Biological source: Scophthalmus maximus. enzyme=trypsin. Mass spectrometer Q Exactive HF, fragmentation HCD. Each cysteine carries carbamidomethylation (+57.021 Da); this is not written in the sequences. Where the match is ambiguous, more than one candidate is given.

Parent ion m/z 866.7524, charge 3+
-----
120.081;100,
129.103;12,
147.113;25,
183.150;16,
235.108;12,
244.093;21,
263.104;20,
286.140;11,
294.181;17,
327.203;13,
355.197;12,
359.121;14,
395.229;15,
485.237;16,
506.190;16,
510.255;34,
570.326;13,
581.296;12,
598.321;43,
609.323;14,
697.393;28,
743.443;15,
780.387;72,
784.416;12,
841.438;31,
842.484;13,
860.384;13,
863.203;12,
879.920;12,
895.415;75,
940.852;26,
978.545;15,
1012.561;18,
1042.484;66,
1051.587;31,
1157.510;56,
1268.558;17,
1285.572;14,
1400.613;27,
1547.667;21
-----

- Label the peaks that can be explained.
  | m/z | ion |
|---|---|
| 120.081 | F immonium |
| 129.103 | y1-H2O+ |
| 147.113 | y1+ |
| 235.108 | int(FD-CO) |
| 244.093 | int(DQ) |
| 263.104 | int(FD) |
| 286.140 | b3+ |
| 294.181 | y2+ |
| 355.197 | int(SGPI) |
| 359.121 | int(DQD) |
| 395.229 | y3+ |
| 506.190 | int(FDQD) |
| 510.255 | y4+ |
| 570.326 | a6+ |
| 581.296 | b6-NH3+ |
| 598.321 | b6+ |
| 609.323 | y5+ |
| 697.393 | b7+ |
| 780.387 | y7+ |
| 784.416 | b8+ |
| 841.438 | b9+ |
| 895.415 | y8+ |
| 1042.484 | y9+ |
| 1051.587 | b11+ |
| 1157.510 | y10+ |
| 1285.572 | y11+ |
| 1547.667 | y13+ |

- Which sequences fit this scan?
  LN(deam)GVNVVSGPIFDQDFDGNVDTFK
Reliability: fairly high, 95%

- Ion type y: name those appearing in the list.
  y1, y2, y3, y4, y5, y7, y8, y9, y10, y11 and y13.

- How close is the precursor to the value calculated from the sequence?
  theoretical_mz=866.7501; error=+2.6 ppm.

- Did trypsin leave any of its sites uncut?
  Zero.

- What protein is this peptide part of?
  Ectonucleotide pyrophosphatase/phosphodiesterase family member 3-like (F2P81_024307, A0A6A4RTN1), residues 712 to 735; number of other genes with the same peptide: 7.